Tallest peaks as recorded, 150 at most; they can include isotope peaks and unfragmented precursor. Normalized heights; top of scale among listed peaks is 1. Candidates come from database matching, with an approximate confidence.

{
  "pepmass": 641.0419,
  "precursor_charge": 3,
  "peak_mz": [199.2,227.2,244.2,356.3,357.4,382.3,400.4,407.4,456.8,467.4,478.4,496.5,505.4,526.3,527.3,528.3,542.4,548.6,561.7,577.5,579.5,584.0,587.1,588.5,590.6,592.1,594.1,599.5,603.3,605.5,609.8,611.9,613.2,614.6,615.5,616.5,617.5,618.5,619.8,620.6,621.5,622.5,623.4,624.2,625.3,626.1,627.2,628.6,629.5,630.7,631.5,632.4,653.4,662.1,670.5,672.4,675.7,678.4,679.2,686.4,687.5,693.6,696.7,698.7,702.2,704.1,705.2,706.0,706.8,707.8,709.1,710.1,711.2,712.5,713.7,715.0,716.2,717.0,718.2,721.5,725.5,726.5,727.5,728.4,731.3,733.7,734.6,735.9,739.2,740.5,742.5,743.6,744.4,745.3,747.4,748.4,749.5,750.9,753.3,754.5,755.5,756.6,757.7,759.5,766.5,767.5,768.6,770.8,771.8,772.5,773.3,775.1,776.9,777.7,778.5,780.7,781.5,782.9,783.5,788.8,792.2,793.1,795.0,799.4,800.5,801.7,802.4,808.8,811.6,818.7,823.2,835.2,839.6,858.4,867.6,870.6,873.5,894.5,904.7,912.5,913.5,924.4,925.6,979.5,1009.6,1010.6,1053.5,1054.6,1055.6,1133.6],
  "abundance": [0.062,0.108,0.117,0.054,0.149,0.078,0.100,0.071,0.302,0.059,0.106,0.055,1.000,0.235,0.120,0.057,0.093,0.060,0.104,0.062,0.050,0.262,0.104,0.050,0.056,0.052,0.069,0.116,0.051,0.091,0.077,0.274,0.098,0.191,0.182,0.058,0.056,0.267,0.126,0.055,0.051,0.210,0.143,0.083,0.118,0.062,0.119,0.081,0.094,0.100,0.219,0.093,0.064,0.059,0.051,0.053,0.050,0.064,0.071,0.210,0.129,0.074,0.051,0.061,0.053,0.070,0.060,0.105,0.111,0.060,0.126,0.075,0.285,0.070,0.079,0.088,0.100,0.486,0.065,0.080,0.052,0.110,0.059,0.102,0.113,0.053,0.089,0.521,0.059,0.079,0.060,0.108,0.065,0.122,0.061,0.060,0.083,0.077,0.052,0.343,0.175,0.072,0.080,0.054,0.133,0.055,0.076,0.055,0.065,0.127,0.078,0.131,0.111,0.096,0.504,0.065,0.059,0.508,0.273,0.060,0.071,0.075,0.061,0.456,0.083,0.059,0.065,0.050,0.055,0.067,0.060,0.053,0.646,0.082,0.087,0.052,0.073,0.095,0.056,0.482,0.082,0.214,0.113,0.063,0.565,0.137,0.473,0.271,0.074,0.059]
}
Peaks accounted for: 244.2 is y2 +PK, 686.4 is y6, 799.4 is y7 +L, 1009.6 is y9 +PI, 728.4 is b7, 456.8 is b9^2 +AI, 618.5 is b12^2 +PIL, 726.5 is b14^2 +SE, 839.6 is b16^2 +II, 400.4 is y7^2 or b8^2, 505.4 is b10^2 or y9^2, 561.7 is b11^2 or y10^2, 782.9 is b15^2 or y15^2, 894.5 is y8-H2O or b9-H2O, 912.5 is y8 or b9, 800.5 is y7 isotope, 1010.6 is y9 isotope
Sequences that fit:
1. IWGQTAAAIPILSEIIPK 0.99
Mods: none | Chemical formula: C91H149N21O24 | Matched intensity: 27% | Bonds covered: 6 of 17 | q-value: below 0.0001 | Precursor neutral mass: 1920.104 Da | Order not shown by the fragments: I1-A7, A8-I9, P10-I11, S13-E14, P17-K18

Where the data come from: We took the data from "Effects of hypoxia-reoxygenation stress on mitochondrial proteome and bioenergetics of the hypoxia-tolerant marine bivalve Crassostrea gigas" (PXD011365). Source organism: Magallana gigas. Experimental condition: material: gill mitochondria; extract: phosphoprotein-enriched mitochondrial proteins. For digestion, trypsin was used. Fragments were measured at unit resolution, so match them within 0.5 m/z.